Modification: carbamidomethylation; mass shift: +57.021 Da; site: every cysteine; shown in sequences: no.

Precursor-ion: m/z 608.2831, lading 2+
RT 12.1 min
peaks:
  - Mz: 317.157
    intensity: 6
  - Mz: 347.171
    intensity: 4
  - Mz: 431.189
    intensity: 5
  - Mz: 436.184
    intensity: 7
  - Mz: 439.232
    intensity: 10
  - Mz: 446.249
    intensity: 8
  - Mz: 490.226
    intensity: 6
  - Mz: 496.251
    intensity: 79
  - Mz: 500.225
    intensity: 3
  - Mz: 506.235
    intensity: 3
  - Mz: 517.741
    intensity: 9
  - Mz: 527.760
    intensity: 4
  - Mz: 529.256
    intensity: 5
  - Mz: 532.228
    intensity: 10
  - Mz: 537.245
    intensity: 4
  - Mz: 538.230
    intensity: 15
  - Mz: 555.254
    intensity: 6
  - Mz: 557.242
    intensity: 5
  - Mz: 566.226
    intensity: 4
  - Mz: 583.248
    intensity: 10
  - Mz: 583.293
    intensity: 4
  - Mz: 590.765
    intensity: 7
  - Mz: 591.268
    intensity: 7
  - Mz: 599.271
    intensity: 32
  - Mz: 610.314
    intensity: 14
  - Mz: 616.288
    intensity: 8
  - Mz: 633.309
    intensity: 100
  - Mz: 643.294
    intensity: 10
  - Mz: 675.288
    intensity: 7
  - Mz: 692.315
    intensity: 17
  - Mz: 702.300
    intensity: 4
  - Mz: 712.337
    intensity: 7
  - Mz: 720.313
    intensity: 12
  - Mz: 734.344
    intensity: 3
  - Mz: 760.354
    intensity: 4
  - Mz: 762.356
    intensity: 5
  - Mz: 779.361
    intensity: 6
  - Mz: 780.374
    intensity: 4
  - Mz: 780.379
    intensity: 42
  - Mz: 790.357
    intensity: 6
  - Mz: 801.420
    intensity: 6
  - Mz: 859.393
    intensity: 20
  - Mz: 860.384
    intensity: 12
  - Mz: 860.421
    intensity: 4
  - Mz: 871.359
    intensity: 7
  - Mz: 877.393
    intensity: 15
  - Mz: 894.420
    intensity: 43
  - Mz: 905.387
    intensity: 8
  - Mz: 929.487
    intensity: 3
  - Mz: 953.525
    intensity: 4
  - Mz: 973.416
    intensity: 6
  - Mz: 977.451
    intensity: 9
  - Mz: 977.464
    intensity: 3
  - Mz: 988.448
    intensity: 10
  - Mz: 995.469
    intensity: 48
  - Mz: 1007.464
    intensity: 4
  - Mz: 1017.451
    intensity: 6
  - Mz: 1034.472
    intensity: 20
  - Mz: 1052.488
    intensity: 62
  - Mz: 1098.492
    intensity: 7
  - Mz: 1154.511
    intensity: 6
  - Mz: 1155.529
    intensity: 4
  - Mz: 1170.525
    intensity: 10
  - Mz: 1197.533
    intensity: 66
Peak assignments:
- 439.232: y3
- 496.251: y4
- 633.309: y5
- 317.157: y5++
- 780.379: y6
- 894.420: y7
- 995.469: y8
- 1052.488: y9
- 436.184: b4
- 583.248: b5
- 720.313: b6
- 616.288: y5-NH3
- 762.356: y6-H2O
- 877.393: y7-NH3
- 977.464: y8-H2O
- 1034.472: y9-H2O
- 517.741: y9-H2O++
- 566.226: b5-NH3
- 702.300: b6-H2O
- 555.254: a5
- 692.315: a6
- 599.271: parent-H2O++
- 500.225: internal-TNFH
Ranked matches:
  YGTNFHGTYR	very high, 99%
Modified residues: none; Elemental formula: C55H74N16O16; Calculated mass: 1214.5469 Da; Precursor error: +3.9 ppm; Intensity explained: 62%; Cleavages seen: 7 of 9; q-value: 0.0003; Protein: Keratin-associated protein 7-1 (Krtap7-1, Q9D3I6); Residues: 17-26; Organism: Mus musculus; Neutral mass: 1214.552 Da; Specificity: one end was not made by the enzyme

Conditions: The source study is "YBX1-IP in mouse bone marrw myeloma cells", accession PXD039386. Origin (species): Mus musculus. Cell lysis, YBX1 immunoprecipitation, SDS-PAGE, in-gel reduction (DTT), alkylation (iodoacetamide) and trypsin digestion, peptide extraction with acetonitrile/formic acid; LC-MS/MS on Q Exactive HF. Sample conditions: material: bone marrow myeloma cells; treatment: immunoprecipitation with anti-YBX1 antibody; extract: YBX1 immunoprecipitate, in-gel trypsin digest. The peptides result from digestion with trypsin. These are CID spectra acquired on Q Exactive HF.